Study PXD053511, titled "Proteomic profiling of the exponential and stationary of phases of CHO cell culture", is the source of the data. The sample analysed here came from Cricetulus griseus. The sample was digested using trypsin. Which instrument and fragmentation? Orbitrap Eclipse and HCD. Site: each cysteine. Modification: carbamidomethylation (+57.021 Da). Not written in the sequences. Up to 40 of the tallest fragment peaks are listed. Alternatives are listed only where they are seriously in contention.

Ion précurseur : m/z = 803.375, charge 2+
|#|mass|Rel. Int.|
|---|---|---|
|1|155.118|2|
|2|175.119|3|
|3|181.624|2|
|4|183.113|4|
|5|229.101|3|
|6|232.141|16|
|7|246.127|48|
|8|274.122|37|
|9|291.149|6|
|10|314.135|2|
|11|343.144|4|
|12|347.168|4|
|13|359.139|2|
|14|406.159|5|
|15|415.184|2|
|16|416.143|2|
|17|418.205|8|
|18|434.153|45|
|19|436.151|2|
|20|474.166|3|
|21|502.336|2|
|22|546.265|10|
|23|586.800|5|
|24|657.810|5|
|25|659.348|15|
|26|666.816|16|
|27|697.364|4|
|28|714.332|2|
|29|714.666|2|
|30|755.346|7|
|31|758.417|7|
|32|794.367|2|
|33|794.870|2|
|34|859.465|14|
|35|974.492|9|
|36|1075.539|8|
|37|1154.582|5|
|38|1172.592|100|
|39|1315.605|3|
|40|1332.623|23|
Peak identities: 175.119 is y1; 232.141 is y2; 347.168 is y3; 418.205 is y4; 546.265 is y5; 659.348 is y6; 758.417 is y7; 859.465 is y8; 974.492 is y9; 1075.539 is y10; 1172.592 is y11; 586.800 is y11(2+); 1332.623 is y12; 666.816 is y12(2+); 274.122 is b2; 434.153 is b3; 1154.582 is y11-18; 1315.605 is y12-17; 657.810 is y12-18(2+); 416.143 is b3-18; 246.127 is a2; 406.159 is a3; 794.367 is precursor-18(2+); 314.135 is int PTD; 359.139 is int CPT; 415.184 is int PTDT; 474.166 is int CPTD; 794.870 is precursor-18(2+) isotope
What it could be:
#1 CLCPTDTVLQADGR [99%]
Calculated mass: 1604.7287 Da
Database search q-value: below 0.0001
Protein: Thrombomodulin (Thbd, A0A8C2LUW1)
Organism: Cricetulus griseus
Precursor neutral mass: 1604.735 Da